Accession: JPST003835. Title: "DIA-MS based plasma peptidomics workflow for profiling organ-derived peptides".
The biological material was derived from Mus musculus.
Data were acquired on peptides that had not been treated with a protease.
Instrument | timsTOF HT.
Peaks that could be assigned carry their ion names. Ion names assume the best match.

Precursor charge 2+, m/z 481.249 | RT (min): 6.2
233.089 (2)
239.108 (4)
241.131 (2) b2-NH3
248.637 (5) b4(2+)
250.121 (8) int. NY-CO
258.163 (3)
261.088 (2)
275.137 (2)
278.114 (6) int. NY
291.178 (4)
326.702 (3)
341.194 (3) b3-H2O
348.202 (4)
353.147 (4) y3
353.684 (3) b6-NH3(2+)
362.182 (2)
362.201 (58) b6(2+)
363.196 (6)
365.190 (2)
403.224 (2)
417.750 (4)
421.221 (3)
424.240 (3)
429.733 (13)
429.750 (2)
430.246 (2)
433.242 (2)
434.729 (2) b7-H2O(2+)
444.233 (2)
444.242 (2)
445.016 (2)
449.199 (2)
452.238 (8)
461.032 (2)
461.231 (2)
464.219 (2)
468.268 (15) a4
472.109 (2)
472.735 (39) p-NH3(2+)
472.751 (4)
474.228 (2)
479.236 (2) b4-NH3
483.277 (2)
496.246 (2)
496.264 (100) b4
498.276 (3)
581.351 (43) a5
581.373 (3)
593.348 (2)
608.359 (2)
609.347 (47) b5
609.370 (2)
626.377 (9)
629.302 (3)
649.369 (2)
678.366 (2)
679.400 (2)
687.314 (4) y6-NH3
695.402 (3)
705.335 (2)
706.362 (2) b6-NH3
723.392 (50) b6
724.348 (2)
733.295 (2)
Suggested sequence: TRTHINYG, probability 90%
Chemical formula: C41H64N14O13
Calculated monoisotopic mass: 960.4777 Da
Explained intensity: 74%
Bond coverage: 3 of 7
Species: Mus musculus